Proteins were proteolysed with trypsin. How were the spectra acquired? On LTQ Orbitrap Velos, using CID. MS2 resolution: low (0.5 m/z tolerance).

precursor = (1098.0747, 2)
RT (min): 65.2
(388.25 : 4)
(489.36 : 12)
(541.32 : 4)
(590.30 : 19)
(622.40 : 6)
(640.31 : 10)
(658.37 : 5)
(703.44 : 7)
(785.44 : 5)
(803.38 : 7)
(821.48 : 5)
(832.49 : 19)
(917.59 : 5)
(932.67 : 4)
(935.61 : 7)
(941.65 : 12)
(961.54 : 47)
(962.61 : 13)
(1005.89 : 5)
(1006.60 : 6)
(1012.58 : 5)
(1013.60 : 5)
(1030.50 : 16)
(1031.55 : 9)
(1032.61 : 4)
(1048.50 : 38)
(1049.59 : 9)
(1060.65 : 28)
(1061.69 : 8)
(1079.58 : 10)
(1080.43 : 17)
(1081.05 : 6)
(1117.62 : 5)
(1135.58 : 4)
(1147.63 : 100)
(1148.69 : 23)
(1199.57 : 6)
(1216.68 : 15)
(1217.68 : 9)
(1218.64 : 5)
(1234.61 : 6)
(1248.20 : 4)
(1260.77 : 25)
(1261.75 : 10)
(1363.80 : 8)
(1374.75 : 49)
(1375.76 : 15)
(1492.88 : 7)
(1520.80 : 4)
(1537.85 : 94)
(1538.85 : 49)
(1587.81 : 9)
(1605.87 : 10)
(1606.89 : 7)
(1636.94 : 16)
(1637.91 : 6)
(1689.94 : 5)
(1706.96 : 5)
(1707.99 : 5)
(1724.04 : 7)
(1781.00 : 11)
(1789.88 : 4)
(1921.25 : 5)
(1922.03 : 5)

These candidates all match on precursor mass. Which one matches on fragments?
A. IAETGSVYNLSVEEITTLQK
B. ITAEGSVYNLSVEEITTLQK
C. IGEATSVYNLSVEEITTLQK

A
Counting the matched b and y ions gives 27 for A, 25 for B and 25 for C.

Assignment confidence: almost certain, 99%
Ion assignments: 388.25 y3+, 489.36 y4+, 590.30 y5+, 703.44 y6+, 832.49 y7+, 961.54 y8+, 1060.65 y9+, 1147.63 y10+, 1260.77 y11+, 1374.75 y12+, 1537.85 y13+, 1636.94 y14+, 1724.04 y15+, 1781.00 y16+, 941.65 y17++, 658.37 b7+, 821.48 b8+, 935.61 b9+, 1048.50 b10+, 1135.58 b11+, 1234.61 b12+, 1363.80 b13+, 1492.88 b14+, 1605.87 b15+, 1520.80 y13-NH3+, 932.67 y17-H2O++, 541.32 b6-H2O+, 640.31 b7-H2O+, 803.38 b8-H2O+, 917.59 b9-H2O+, 1030.50 b10-H2O+, 1117.62 b11-H2O+, 1216.68 b12-H2O+, 1587.81 b15-H2O+, 1689.94 b16-NH3+, 1789.88 b17-H2O+, 962.61 y8+ isotope, 1049.59 b10+ isotope, 1061.69 y9+ isotope, 1148.69 y10+ isotope, 1261.75 y11+ isotope, 1375.76 y12+ isotope, 1538.85 y13+ isotope, 1606.89 b15+ isotope, 1637.91 y14+ isotope